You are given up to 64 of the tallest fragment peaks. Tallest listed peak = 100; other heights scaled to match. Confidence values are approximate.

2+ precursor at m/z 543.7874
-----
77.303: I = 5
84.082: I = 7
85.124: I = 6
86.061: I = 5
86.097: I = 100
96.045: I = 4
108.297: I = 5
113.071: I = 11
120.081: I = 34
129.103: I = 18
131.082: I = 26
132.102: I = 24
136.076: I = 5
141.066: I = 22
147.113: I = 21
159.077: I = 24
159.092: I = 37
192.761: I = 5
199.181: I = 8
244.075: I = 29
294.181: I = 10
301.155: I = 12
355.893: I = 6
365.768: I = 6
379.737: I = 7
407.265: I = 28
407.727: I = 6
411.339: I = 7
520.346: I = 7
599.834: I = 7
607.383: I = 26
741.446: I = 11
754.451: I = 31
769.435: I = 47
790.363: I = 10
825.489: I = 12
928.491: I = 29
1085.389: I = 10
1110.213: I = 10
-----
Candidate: GTCAFSILFK
Confidence: 99%
Other possibilities: none in contention
Calculated mass: 1085.5580 Da | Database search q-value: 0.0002 | From protein: GTPase-activating protein and VPS9 domain-containing protein 1 (GAPVD1, Q14C86) | Protein positions: 174-183 | Species: Homo sapiens | Stretches of unproven order: G1-T2
Assigned peaks: 84.082 [imm. K-NH3], 86.097 [imm. L/I], 120.081 [imm. F], 129.103 [y1-H2O], 131.082 [a2], 141.066 [b2-H2O], 147.113 [y1], 159.077 [b2], 244.075 [b3-H2O], 294.181 [y2], 407.265 [y3], 520.346 [y4], 607.383 [y5], 754.451 [y6], 825.489 [y7], 928.491 [y8]

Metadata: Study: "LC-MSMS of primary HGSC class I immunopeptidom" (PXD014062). Origin (species): Homo sapiens. Sample conditions: material: ovarian tumor tissue; clinical group: high-grade serous ovarian carcinoma; extract: MHC class I immunoprecipitated peptides (W6/32). Digestion: none; peptides measured without protease treatment. The instrument in this experiment was Q Exactive HF.